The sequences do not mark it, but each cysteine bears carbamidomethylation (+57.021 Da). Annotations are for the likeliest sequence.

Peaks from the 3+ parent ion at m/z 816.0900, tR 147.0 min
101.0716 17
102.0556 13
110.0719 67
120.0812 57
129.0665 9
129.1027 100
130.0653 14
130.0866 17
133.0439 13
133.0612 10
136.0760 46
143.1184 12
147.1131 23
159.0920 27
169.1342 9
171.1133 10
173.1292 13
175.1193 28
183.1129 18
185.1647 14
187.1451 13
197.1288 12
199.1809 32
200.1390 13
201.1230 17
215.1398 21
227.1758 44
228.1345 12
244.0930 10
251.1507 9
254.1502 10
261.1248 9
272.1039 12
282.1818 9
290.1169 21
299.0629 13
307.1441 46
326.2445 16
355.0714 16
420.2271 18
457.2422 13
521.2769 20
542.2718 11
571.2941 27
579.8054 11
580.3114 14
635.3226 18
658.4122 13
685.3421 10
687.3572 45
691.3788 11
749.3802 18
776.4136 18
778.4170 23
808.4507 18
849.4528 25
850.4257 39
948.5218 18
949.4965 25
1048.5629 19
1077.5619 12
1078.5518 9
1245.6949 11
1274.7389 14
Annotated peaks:
| m/z | ion |
|---|---|
| 147.1131 | y1 |
| 307.1441 | y2 |
| 420.2271 | y3 |
| 521.2769 | y4 |
| 691.3788 | y6 |
| 778.4170 | y7 |
| 849.4528 | y8 |
| 948.5218 | y9 |
| 1077.5619 | y10 |
| 200.1390 | b2 |
| 776.4136 | b6 |
| 457.2422 | b7^2 |
| 571.2941 | b9^2 |
| 635.3226 | b10^2 |
| 749.3802 | b12^2 |
| 129.1027 | y1-H2O |
| 130.0866 | y1-NH3 |
| 290.1169 | y2-NH3 |
| 580.3114 | y11-NH3^2 |
| 183.1129 | b2-NH3 |
| 101.0716 | Imm-Q |
| 102.0556 | Imm-E |
| 110.0719 | Imm-H |
| 133.0439 | Imm-C(cam) |
| 136.0760 | Imm-Y |
| 159.0920 | Imm-W |
Peptide call: KAYWQVHLDQVEVASGLTLCK with an M+1 precursor (prob. 90%)
Calculated mass: 2444.2522 Da | Explained intensity: 50% | Measured neutral mass: 2445.248 Da (M+1 peak) | Order taken from the database: K1-A2, Y3-V6, L8-D9, G16-L17

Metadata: The material is from Homo sapiens. Digested with trypsin. For these spectra the fragmentation method was HCD.